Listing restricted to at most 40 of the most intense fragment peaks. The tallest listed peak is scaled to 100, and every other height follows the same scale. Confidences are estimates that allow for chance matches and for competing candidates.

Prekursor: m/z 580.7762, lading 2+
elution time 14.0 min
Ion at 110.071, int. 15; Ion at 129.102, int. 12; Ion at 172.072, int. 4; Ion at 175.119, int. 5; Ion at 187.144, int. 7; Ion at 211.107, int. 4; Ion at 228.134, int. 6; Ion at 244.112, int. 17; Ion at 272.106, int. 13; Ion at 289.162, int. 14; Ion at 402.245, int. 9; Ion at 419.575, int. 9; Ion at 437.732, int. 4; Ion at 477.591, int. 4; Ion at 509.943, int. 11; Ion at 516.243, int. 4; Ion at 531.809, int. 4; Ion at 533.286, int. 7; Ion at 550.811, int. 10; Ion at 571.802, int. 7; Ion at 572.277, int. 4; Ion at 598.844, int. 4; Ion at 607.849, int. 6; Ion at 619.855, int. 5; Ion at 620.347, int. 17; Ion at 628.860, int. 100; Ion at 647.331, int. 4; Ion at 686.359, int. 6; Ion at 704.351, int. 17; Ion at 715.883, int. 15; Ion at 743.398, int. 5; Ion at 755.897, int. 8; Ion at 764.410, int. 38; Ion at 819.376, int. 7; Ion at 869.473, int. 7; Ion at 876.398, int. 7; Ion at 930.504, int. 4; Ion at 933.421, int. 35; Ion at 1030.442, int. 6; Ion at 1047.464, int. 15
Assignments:
y10 933.421
y7 704.351
y11 1047.464
y3 289.162
y4 402.245
y9 876.398
y8 819.376
y5 533.286
b2 228.134
y11-NH3 1030.442
y1 175.119
b2-NH3 211.107
y6 647.331
Candidate sequences:
- INGGDGNMIGGR (confident)
Modifications: none
Elemental formula: C45H77N17O17S
Calculated monoisotopic mass: 1159.5404 Da
Mass error: -2.2 ppm
Protein: Putative lipoprotein (Amuc_2001, B2UP41)
Position in protein: 422-433
Organism: Akkermansia muciniphila
Observed mass: 1159.538 Da
Order not fixed by the main ion series: none

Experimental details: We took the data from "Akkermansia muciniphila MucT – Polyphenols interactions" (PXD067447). organism=Akkermansia muciniphila ATCC BAA-835. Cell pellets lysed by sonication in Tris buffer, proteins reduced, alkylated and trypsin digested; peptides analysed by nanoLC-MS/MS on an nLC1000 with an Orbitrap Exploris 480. The proteins had been digested by trypsin. Acquired on Orbitrap Exploris 480 with HCD.